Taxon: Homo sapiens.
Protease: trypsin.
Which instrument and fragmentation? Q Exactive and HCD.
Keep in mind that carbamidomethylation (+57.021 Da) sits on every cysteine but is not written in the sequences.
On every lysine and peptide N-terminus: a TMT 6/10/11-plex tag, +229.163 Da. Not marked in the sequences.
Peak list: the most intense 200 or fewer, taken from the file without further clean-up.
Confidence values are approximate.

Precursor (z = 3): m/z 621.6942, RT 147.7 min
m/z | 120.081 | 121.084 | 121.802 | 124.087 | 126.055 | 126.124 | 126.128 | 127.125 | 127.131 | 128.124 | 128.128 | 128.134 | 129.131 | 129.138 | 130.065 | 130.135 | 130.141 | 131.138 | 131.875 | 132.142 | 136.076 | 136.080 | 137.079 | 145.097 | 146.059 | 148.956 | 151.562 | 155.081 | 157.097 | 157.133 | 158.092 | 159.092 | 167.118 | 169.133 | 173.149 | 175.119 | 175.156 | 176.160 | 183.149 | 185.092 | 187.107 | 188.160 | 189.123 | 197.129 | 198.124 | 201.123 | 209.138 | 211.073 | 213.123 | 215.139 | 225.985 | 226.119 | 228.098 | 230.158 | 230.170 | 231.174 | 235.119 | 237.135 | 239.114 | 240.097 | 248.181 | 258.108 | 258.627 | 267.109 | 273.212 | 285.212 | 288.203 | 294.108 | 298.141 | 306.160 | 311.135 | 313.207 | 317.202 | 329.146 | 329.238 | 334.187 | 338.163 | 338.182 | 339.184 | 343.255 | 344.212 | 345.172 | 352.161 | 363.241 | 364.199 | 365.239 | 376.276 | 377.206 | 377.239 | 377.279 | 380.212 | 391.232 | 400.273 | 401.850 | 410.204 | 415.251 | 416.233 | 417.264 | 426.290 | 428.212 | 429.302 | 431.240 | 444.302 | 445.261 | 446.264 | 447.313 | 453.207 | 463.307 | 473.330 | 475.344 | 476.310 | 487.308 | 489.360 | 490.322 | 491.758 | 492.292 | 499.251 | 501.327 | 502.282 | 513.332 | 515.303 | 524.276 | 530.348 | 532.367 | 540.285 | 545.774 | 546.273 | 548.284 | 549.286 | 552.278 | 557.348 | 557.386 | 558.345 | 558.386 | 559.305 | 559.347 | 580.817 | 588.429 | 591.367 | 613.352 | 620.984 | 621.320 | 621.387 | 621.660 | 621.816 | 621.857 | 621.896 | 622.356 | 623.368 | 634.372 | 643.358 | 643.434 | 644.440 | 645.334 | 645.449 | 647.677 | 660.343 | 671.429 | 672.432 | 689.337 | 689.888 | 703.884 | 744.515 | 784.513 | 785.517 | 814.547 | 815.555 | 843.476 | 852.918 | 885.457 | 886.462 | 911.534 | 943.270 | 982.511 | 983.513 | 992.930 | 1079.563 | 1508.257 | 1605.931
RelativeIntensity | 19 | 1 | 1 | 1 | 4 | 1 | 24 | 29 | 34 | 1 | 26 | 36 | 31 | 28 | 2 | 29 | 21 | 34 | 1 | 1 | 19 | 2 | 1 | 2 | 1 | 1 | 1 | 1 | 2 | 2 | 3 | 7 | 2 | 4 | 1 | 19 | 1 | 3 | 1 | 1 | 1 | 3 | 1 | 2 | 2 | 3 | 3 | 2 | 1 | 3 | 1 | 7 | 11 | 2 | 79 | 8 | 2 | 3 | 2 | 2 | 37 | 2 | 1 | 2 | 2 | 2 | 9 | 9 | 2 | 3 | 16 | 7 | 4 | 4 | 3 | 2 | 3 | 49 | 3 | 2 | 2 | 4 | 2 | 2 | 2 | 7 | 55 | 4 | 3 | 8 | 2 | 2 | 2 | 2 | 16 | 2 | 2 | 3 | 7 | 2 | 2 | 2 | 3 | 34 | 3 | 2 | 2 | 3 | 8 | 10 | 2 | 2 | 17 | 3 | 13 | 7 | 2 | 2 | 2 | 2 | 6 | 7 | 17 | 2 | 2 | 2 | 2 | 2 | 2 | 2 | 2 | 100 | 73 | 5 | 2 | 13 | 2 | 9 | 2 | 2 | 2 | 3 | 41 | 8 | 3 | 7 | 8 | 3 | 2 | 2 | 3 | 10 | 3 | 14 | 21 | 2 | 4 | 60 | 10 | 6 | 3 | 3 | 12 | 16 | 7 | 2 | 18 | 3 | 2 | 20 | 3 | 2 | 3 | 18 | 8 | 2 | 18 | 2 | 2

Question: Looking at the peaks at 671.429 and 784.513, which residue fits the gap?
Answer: Gap: 113.084 | Match: leucine or isoleucine (L/I) | Residue mass: 113.084

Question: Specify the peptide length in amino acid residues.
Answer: The peptide has 14 residues.

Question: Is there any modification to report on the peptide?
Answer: No, nothing to report.

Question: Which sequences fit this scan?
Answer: SQLILPPPVHVDYR [near certain]

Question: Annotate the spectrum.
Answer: reporter ion 126.124, reporter ion 126.128, reporter ion 127.125, reporter ion 127.131, reporter ion 128.124, reporter ion 128.128, reporter ion 128.134, reporter ion 129.131, reporter ion 129.138, reporter ion 130.135, reporter ion 130.141, reporter ion 131.138, reporter ion isotope 132.142, imm. Y 136.076, imm. Y isotope 137.079, y_1-NH3+ 158.092, y_1+ 175.119, whole tag 230.170, whole tag isotope 231.174, b_1+ 317.202, PVH internal 334.187, y_2+ 338.182, y_2+ isotope 339.184, y_5++ 345.172, HVD internal 352.161, PPPV internal 391.232, a_2+ 417.264, PPVH internal 431.240, b_2+ 445.261, b_2+ isotope 446.264, y_3+ 453.207, y_8++ 491.758, a_3+ 530.348, y_9++ 540.285, PVHVD internal 548.284, PVHVD internal isotope 549.286, y_4+ 552.278, b_3+ 558.345, b_3+ isotope 559.347, a_4+ 643.434, a_4+ isotope 644.440, PPVHVD internal 645.334, b_4+ 671.429, b_4+ isotope 672.432, y_5+ 689.337, b_5+ 784.513, b_5+ isotope 785.517, y_7+ 885.457, y_7+ isotope 886.462, y_8+ 982.511, y_8+ isotope 983.513, y_9+ 1079.563

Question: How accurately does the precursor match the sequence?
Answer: Calculation gives m/z 621.6945, hence an error of -0.5 ppm.

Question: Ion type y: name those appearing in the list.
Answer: y1, y2, y3, y4, y5, y7, y8 and y9.